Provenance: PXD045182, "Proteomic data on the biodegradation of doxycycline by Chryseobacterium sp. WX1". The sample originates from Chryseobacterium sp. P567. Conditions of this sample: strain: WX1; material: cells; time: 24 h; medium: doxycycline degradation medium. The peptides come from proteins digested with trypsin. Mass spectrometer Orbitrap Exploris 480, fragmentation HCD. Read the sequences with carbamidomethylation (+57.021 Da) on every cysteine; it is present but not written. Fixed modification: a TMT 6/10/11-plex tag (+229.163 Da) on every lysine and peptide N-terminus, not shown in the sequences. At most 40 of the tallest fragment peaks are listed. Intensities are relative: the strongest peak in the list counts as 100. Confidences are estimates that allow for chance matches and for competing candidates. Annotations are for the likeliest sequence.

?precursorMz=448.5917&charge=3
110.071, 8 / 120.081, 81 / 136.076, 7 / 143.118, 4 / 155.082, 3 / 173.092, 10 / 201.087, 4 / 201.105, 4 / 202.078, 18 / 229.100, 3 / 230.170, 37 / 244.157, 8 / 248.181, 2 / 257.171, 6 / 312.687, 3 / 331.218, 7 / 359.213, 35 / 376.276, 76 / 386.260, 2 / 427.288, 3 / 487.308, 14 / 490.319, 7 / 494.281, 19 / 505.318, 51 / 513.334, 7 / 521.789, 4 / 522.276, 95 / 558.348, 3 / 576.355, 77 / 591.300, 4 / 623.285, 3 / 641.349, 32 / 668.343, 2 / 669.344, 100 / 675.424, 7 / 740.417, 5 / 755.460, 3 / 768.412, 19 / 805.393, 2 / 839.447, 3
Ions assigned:
ion	m/z
imm F	120.081
imm Y	136.076
int. AE-CO	173.092
int. AE	201.087
cleaved tag	230.170
y2-H2O^2+	244.157
a1	331.218
b1	359.213
y1	376.276
y2-H2O	487.308
a2	494.281
y2	505.318
b2	522.276
y3-H2O	558.348
y3	576.355
a3	641.349
b3	669.344
y4	675.424
a4	740.417
b4	768.412
b5	839.447
Rank 1: EYFVAEK
Reliability: 99%
PTMs: only the fixed ones; Theoretical neutral mass: 1342.7538 Da; Backbone bonds with an ion: 6 of 6; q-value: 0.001; Precursor neutral mass: 1342.753 Da; Residues the ladder does not order: none